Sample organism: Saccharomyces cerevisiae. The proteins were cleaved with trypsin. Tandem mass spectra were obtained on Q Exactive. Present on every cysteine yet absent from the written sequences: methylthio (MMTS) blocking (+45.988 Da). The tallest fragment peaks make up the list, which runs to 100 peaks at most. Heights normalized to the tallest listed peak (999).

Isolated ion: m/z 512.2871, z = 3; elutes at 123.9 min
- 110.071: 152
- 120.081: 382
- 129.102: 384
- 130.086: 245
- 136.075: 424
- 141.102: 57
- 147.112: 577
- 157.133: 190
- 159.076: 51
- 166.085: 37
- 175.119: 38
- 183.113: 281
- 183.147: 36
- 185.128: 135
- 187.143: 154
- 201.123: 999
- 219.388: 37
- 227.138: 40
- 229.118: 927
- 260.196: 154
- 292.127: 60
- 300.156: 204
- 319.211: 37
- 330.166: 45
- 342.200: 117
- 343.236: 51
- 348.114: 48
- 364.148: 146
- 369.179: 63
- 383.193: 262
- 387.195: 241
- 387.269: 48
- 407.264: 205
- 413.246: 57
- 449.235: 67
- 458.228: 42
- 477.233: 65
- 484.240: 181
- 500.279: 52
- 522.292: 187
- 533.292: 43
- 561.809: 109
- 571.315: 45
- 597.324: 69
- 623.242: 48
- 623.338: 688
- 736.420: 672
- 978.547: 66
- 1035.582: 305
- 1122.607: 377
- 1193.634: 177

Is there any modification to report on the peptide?
Yes, the following: a diglycine remnant of ubiquitin on K7.

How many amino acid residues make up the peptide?
It has 13 residues.

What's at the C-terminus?
It is lysine (K).

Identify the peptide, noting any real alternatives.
{"IDLASGK(gg)ITDFIK": "90%"}

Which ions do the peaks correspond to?
201.123 -> a2, 229.118 -> b2, 623.338 -> y5, 736.420 -> y6, 147.112 -> y1, 129.102 -> y1-H2O, 120.081 -> imm F, 1122.607 -> y9, 1035.582 -> y8, 130.086 -> y1-NH3, 387.195 -> internal-SGK(gg), 407.264 -> y3, 300.156 -> internal-DLA, 157.133 -> internal-LA-CO, 522.292 -> y4, 1193.634 -> y10, 260.196 -> y2, 364.148 -> internal-TDF, 185.128 -> internal-LA, 342.200 -> b3, 561.809 -> y9^2+, 597.324 -> y10^2+, 978.547 -> y7, 477.233 -> internal-ITDF, 413.246 -> internal-GK(gg)I, 500.279 -> b5, 159.076 -> internal-AS, 330.166 -> internal-ITD

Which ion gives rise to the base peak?
Identity of m/z 201.123: a2 - the first 2 residues (ID), charge 1+, minus CO.